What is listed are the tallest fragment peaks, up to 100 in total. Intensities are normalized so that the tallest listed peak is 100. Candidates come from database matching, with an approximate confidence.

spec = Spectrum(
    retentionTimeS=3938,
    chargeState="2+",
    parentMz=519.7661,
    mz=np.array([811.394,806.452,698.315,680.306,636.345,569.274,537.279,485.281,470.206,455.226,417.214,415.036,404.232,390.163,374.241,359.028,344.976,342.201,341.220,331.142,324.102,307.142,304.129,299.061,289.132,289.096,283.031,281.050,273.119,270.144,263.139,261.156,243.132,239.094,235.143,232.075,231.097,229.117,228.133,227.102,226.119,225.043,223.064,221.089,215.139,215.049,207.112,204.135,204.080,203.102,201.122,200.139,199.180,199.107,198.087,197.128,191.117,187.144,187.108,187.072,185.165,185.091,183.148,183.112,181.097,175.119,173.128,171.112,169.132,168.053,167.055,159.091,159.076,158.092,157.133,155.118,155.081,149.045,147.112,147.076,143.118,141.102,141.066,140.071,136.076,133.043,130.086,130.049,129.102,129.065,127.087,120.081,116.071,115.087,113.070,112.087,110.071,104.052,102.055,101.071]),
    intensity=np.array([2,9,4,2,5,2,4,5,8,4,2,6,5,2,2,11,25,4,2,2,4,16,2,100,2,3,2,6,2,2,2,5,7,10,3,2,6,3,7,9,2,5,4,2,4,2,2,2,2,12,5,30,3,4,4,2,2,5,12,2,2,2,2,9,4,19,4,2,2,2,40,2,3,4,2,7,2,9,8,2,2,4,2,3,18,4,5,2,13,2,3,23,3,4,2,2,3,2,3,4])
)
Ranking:
1. NLIEVYC[Carbamidomethyl]K, probability 0.99
Modified residues: carbamidomethylation on C7 | Elemental formula: C46H75N11O14S | Explained intensity: 20% | Bond coverage: 6 of 7 | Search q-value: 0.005 | Measured neutral mass: 1037.518 Da | Order taken from the database: N1-L2
Fragment assignments:
| m/z | ion |
|---|---|
| 102.055 | E immonium |
| 129.102 | y1-H2O |
| 130.086 | y1-NH3 |
| 133.043 | C(cam) immonium |
| 136.076 | Y immonium |
| 147.112 | y1 |
| 200.139 | a2 |
| 228.133 | b2 |
| 289.132 | y2-H2O |
| 307.142 | y2 |
| 341.220 | b3 |
| 470.206 | y3 |
| 569.274 | y4 |
| 680.306 | y5-H2O |
| 698.315 | y5 |
| 811.394 | y6 |

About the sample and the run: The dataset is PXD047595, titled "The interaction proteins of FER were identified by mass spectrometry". The sample was obtained from Arabidopsis thaliana. The proteins had been digested by trypsin. Setup: Q Exactive Plus, HCD.